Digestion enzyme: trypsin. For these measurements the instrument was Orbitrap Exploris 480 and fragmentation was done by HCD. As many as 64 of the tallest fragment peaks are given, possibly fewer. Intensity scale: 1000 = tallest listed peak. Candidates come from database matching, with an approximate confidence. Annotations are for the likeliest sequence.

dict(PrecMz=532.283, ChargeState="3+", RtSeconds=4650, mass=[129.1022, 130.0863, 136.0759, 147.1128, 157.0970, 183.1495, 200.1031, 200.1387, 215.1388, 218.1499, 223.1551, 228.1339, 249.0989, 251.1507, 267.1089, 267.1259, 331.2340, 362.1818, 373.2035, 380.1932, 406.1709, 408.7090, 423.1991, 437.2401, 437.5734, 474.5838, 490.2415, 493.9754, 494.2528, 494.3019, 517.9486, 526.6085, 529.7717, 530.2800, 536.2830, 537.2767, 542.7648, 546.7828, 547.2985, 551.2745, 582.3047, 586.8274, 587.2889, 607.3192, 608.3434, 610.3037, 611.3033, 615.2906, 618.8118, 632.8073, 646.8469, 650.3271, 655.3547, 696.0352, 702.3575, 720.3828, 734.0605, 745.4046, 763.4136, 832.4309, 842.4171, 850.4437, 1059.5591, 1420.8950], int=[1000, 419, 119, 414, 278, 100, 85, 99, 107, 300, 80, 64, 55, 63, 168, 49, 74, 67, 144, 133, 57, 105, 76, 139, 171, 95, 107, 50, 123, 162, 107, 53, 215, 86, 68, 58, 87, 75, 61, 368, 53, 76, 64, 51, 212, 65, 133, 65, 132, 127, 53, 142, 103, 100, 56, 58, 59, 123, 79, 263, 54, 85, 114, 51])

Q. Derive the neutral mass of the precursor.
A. Neutral mass = 3 × (m/z − 1.00728) = 1593.827 Da.

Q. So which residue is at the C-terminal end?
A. Residue: lysine (K).

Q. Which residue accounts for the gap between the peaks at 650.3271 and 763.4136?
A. Delta = 113.0865; match: leucine or isoleucine (L/I) (residue mass 113.0841).

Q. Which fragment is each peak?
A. 147.1128 y(1) +K; 218.1499 y(2) +A; 331.2340 y(3) +L; 494.3019 y(4) +Y; 608.3434 y(5) +N; 745.4046 y(6) +H; 373.2035 y(6)^2+; 832.4309 y(7) +S; 1059.5591 y(9) +NL; 530.2800 y(9)^2+; 586.8274 y(10)^2+ +L; 655.3547 y(11)^2+ +H; 437.2401 y(11)^3+; 157.0970 b(1) +[Carbamyl]-L; 423.1991 b(3) +EH; 536.2830 b(4) +L; 650.3271 b(5) +N; 763.4136 b(6) +L; 850.4437 b(7) +S; 494.2528 b(8)^2+ +H; 551.2745 b(9)^2+ +N; 632.8073 b(10)^2+ +Y; 130.0863 y(1)-NH3; 200.1387 y(2)-H2O; 646.8469 y(11)-NH3^2+; 542.7648 b(9)-NH3^2+; 129.1022 a(1); 526.6085 parent-NH3^3+; 223.1551 internal-HL-CO; 228.1339 internal-LN; 249.0989 internal-EH-H2O; 251.1507 internal-HL; 267.1089 internal-EH; 362.1818 internal-EHL-H2O; 380.1932 internal-EHL; 136.0759 Y immonium; 437.5734 y(11)^3+ isotope

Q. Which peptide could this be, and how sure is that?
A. [Carbamyl]-LEHLNLSHNYLAK [85%]